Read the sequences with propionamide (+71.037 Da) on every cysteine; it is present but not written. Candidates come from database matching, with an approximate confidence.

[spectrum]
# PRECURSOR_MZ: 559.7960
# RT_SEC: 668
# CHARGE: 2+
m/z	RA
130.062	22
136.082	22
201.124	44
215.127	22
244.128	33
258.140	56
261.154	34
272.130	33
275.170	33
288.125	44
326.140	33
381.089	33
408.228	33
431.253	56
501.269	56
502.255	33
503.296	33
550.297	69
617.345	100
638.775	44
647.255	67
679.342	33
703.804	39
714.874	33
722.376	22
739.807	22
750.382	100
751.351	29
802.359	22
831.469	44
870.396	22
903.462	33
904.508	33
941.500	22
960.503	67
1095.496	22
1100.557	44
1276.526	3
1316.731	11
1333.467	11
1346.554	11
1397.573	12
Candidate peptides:
  SAETLWGVQK	near certain
Calculated monoisotopic mass: 1117.5768 Da; Bonds covered: 5 of 9; Species: Dicentrarchus labrax; Precursor neutral mass: 1117.577 Da; Order not fixed by the main ion series: S1-A2, T4-L5, G7-V8, Q9-K10
Peaks accounted for:
ion	m/z
y2-NH3+	258.140
y2+	275.170
b3+	288.125
y4+	431.253
b5+	502.255
y5+	617.345
y7+	831.469
y8+	960.503

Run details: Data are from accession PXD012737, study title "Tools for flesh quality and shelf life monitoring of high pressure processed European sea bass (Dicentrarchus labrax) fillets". The specimen is from Dicentrarchus labrax. Conditions of this sample: run type: pooled QC. The protease here was trypsin. The experiment used TripleTOF 5600 as its mass spectrometer.